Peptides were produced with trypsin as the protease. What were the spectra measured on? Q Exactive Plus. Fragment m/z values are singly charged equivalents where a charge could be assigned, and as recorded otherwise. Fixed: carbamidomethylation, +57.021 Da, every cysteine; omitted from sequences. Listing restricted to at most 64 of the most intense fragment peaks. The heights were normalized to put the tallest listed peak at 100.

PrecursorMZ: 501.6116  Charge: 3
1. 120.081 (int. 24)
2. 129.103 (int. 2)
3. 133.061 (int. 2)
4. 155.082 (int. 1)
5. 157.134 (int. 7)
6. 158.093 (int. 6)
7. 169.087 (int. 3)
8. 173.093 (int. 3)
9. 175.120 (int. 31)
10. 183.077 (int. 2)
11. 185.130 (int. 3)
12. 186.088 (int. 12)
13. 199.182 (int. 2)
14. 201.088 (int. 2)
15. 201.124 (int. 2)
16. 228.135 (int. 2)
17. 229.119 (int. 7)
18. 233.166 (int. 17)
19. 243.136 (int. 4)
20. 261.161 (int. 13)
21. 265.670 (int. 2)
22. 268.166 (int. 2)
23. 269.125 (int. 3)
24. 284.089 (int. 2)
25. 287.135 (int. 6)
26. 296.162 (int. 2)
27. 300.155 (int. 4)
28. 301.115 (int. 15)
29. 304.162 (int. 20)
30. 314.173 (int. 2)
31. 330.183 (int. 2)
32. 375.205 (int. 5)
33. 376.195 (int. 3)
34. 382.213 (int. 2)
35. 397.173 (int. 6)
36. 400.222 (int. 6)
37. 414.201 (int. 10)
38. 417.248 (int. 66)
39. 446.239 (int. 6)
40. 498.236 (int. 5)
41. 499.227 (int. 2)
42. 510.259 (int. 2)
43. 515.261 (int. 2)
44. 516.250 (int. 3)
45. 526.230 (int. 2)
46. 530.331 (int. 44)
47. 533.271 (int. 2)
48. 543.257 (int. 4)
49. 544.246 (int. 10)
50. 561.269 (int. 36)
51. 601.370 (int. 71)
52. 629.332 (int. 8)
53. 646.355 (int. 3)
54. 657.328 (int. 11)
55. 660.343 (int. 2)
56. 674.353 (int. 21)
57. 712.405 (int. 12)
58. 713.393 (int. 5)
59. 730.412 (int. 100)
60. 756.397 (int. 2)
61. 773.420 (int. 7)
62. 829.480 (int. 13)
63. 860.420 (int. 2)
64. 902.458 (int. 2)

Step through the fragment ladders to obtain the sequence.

With a charge of 3+, the precursor at m/z 501.6116 amounts to 1501.813 Da as a neutral molecule.

Series: y; read from: C-terminus; start: water plus a proton (19.018):
y1 175.120: +156.102 = R
y2 304.162: +129.042 = E
y3 417.248: +113.086 = L/I
y4 530.331: +113.083 = L/I
y5 601.370: +71.039 = A
y6 730.412: +129.042 = E
y7 829.480: +99.068 = V
The last y ion falls 673.34 short of MH+, which corresponds to an unresolved gap

From a start of one proton (1.007), the b ions read from the N-terminal end:
b2 261.161: +260.154 = a mass that would fit F + L/I
b3 375.205: +114.044 = N
b4 446.239: +71.034 = A
b5 561.269: +115.030 = D
b6 674.353: +113.084 = L/I
b7 773.420: +99.067 = V
b8 902.458: +129.038 = E

Together the steps give <gap 260.154>NADLVEALLER, with each open stretch written as its mass. Each L may be isoleucine.

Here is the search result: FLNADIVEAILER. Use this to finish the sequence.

The gap of 260.154 is FL, calculated 260.152.
Its calculated mass is 1501.814 Da, and the precursor gives 1501.813.

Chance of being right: 0.99
Annotated peaks: 120.08 is immonium F, 157.13 is int. AI-CO, 158.09 is y1-NH3, 173.09 is int. EA-CO, 175.12 is y1, 183.08 is int. EA-H2O, 185.13 is int. AI, 186.09 is int. NA, 201.09 is int. EA, 201.12 is int. DI-CO, 228.14 is int. LN, 229.12 is int. DI, 233.17 is a2, 243.14 is int. LE, 261.16 is b2, 265.67 is y4^2, 287.14 is y2-NH3, 296.16 is int. EAI-H2O, 300.16 is int. ADI, 301.12 is int. NAD, 304.16 is y2, 314.17 is int. EAI, 375.21 is b3, 400.22 is y3-NH3, 414.20 is int. LNAD, 417.25 is y3, 446.24 is b4, 530.33 is y4, 533.27 is a5, 543.26 is b5-H2O, 544.25 is b5-NH3, 561.27 is b5, 601.37 is y5, 646.36 is a6, 657.33 is b6-NH3, 674.35 is b6, 712.41 is y6-H2O, 713.39 is y6-NH3, 730.41 is y6, 756.40 is b7-NH3, 773.42 is b7, 829.48 is y7, 902.46 is b8